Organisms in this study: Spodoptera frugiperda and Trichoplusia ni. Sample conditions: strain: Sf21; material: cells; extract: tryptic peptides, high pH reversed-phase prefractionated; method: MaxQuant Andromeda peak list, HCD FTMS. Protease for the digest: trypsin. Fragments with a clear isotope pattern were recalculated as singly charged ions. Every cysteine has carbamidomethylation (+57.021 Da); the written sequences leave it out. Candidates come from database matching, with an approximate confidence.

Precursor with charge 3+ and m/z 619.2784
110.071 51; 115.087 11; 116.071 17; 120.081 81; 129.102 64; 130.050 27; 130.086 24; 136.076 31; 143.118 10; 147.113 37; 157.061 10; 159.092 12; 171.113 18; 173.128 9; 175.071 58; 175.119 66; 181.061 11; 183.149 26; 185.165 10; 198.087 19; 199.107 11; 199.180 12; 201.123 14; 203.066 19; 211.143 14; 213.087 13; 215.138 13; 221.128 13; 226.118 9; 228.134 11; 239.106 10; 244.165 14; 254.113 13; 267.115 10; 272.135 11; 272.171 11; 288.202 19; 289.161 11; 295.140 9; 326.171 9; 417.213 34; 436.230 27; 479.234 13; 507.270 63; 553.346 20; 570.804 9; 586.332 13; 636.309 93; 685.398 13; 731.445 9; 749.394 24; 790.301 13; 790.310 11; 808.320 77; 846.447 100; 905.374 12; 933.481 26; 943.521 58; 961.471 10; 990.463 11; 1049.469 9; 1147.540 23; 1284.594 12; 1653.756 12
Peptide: DSPTNGHGEDPLEAFNR
Assignment confidence: 99%
Mods: none
Chemical formula: C77H114N24O30
Share of listed intensity explained: 49%
Bonds covered: 11 of 16
Observed mass: 1854.813 Da
Ions assigned: [(175.119, "y1"), (289.161, "y2"), (436.230, "y3"), (507.270, "y4"), (636.309, "y5"), (749.394, "y6"), (846.447, "y7"), (961.471, "y8"), (1147.540, "y10"), (1284.594, "y11"), (1653.756, "y15"), (203.066, "b2"), (272.135, "y2-NH3"), (175.071, "a2"), (171.113, "int PT-CO"), (183.149, "int PL-CO"), (199.107, "int PT"), (211.143, "int PL"), (213.087, "int DP"), (326.171, "int DPL"), (110.071, "immonium H"), (120.081, "immonium F")]